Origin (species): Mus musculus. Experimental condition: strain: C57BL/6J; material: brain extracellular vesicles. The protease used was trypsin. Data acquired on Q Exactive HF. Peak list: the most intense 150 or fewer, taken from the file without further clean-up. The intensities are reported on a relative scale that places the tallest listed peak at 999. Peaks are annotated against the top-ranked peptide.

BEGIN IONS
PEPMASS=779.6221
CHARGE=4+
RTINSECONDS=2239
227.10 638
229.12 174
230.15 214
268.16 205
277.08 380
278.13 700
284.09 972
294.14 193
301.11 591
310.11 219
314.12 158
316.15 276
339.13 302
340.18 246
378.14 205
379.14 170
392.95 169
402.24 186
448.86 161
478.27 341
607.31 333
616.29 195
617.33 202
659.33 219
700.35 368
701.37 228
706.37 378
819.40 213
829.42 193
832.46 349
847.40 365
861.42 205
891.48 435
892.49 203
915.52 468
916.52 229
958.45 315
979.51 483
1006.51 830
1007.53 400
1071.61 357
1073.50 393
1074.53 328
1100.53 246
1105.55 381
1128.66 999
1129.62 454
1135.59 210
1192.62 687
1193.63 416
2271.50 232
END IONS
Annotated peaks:
478.27 y4
607.31 y5
706.37 y6
891.48 y8
1006.51 y9
301.11 b3
284.09 b3-NH3
316.15 internal-SEV
340.18 internal-PEL
What it could be:
* GNEM[+15.9949]SEVLRDFPELTM[+15.9949]EVDGKVESIMK	0.60
* something unlisted	0.40